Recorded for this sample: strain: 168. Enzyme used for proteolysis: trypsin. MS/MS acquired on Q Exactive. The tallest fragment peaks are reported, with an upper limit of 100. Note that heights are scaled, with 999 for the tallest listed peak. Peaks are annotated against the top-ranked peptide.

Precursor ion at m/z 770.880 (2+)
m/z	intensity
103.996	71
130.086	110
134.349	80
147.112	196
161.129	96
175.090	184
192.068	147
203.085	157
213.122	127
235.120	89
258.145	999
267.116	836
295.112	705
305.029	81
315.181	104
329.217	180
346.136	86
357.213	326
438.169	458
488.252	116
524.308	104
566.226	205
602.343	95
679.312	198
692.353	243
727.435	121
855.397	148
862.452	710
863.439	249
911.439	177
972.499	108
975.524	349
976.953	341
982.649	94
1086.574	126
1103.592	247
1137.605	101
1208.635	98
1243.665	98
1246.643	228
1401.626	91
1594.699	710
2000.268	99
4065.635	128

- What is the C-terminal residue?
  The residue is lysine (K).

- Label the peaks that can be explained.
  y1+ +K (147.11), y6+ (692.35), y8+ +GI (862.45), y9+ +L (975.52), y10+ +Q (1103.59), y11+ +E[+14.0157] (1246.64), b2+ +M[+15.9949]F (295.11), b3+ +E[+14.0157] (438.17), b4+ +Q (566.23), b5+ +L (679.31), y1-NH3+ (130.09), y3-H2O+ (329.22), y10-NH3+ (1086.57), a2+ (267.12)

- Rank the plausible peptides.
  M[+15.9949]FE[+14.0157]QLGITDESLK (confidence 90%)

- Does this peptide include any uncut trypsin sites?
  No missed sites.

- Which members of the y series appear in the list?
  y1, y6, y8, y9, y10 and y11.